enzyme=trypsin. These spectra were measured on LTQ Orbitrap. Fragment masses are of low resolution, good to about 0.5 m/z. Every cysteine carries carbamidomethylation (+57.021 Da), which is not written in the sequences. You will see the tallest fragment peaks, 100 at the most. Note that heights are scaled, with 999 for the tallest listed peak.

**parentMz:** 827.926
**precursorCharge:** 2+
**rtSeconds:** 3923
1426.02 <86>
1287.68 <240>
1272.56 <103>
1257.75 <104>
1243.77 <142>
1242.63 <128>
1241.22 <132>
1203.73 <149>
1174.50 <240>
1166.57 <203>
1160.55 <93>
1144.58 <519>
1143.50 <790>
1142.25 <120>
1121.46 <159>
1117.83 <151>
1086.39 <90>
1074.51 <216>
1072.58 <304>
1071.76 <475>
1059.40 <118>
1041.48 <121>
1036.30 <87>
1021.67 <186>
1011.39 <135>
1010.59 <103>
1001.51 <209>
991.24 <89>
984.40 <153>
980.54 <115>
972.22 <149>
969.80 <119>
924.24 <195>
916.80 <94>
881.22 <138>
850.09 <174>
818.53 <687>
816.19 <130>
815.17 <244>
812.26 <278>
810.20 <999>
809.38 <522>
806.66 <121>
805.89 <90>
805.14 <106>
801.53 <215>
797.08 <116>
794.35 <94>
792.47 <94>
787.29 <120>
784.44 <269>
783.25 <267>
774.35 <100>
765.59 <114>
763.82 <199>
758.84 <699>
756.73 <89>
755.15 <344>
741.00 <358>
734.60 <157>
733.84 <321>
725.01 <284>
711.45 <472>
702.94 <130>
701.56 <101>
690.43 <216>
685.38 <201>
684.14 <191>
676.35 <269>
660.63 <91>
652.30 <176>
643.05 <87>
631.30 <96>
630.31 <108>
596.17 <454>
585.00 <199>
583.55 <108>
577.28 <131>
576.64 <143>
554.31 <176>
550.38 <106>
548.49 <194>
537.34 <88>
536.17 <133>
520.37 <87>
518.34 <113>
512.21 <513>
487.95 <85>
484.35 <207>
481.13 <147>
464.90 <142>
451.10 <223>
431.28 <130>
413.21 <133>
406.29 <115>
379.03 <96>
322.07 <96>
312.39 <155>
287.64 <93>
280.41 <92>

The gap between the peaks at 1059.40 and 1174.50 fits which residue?
It works out to 115.10, which fits aspartate (D) (residue mass 115.03).

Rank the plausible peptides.
#1 STSHVATFLDDLSQK(+6.02)	0.99

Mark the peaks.
b4 (413.21), y4 (481.13), b5 (512.21), y5 (596.17), y12++ (690.43), y6 (711.45), y13++ (733.84), y14++ (784.44), precursor-H2O++ (818.53), b10-H2O (1041.48), b10 (1059.40), y10 (1143.50), y10 13C (1144.58), b11 (1174.50), y11 (1242.63), b12 (1287.68)

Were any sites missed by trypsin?
No, none.

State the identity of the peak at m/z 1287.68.
At m/z 1287.68 the ion is b12, which denotes the first 12 residues (STSHVATFLDDL), charge 1+.

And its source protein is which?
Neurolysin, mitochondrial (Nln, Q91YP2), residues 311 to 325.